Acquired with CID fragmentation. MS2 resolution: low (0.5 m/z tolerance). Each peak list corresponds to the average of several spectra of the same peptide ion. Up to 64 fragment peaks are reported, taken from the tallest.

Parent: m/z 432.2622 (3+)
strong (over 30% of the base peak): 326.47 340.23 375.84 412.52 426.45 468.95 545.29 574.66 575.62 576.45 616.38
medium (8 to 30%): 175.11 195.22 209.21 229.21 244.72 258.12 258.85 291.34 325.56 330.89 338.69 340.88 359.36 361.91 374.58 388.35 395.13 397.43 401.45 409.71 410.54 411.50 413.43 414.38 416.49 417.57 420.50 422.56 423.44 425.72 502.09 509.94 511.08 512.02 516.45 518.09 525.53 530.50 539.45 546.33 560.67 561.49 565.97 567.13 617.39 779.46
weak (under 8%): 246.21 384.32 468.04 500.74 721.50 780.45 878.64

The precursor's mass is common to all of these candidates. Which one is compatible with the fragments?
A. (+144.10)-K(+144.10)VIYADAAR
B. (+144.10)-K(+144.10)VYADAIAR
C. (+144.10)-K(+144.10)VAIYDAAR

(B)
Totals of matched b and y ions: 10 for A, 16 for B and 10 for C.

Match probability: 99%
Peak labels: 175.11 = y1; 209.21 = b1^2; 229.21 = y2-NH3; 246.21 = y2; 258.85 = b2^2; 340.23 = b3^2; 359.36 = y3; 375.84 = b4^2; 426.45 = precursor-H2O^3; 468.95 = b6^2; 516.45 = b2; 525.53 = b7^2; 545.29 = y5; 546.33 = y5 iso1; 616.38 = y6; 617.39 = y6 iso1; 779.46 = y7; 780.45 = y7 iso1; 878.64 = y8